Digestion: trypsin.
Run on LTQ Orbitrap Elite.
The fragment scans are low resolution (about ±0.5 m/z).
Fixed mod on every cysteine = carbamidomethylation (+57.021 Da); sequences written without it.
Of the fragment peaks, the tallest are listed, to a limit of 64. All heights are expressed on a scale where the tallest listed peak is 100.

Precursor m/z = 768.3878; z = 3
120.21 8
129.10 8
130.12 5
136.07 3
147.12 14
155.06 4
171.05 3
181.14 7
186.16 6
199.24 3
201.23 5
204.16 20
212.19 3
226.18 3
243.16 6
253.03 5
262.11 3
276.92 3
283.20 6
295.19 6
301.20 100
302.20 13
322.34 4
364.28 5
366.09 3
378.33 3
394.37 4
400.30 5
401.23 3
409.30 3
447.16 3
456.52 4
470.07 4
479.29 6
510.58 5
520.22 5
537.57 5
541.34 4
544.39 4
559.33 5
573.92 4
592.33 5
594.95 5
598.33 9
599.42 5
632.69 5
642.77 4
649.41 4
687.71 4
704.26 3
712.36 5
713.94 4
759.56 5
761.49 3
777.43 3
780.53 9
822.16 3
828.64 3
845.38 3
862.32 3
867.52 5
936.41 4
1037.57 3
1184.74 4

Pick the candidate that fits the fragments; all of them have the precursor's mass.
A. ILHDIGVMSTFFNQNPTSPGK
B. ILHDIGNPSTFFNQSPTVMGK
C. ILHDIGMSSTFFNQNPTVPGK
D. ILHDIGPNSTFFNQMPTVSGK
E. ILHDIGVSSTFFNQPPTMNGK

Answer: C

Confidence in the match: 99%
Identified fragments: 120.21 = imm. F, 129.10 = y1-H2O, 147.12 = y1, 186.16 = y2-H2O, 199.24 = a2, 204.16 = y2, 283.20 = y3-H2O, 301.20 = y3, 364.28 = b3, 400.30 = y4, 479.29 = b4, 592.33 = b5, 598.33 = y6, 599.42 = y6 iso1, 649.41 = b6, 712.36 = y7, 780.53 = b7, 867.52 = b8, 1037.57 = b10-H2O